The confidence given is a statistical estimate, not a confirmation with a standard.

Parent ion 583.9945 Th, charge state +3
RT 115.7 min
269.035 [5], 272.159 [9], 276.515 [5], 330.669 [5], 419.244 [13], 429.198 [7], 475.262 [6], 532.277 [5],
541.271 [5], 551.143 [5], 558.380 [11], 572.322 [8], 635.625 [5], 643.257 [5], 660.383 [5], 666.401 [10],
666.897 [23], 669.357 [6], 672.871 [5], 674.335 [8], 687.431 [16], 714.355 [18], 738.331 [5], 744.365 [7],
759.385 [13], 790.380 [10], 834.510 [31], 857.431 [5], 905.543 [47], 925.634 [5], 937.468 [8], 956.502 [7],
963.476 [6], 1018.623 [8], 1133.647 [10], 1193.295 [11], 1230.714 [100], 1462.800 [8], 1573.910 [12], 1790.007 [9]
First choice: TGLFTPDLAFEAIVKK - 90%
PTMs: none; Formula: C83H132N18O23; Monoisotopic mass: 1748.9713 Da; Backbone bonds with an ion: 7 of 15; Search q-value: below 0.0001; Protein match: Dynamin-2 (DNM2, P50570); Measured neutral mass: 1748.962 Da
Fragment assignments: 272.159 b(3); 687.431 y(6); 714.355 b(7)-H2O; 834.510 y(7); 905.543 y(8); 1018.623 y(9); 1133.647 y(10); 1230.714 y(11); 1573.910 y(14)-H2O

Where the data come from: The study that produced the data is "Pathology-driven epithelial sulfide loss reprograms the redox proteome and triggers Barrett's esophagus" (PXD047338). Source organism: Homo sapiens. The sample: material: esophageal biopsy. Proteins were digested with trypsin. Instrument = timsTOF Pro 2.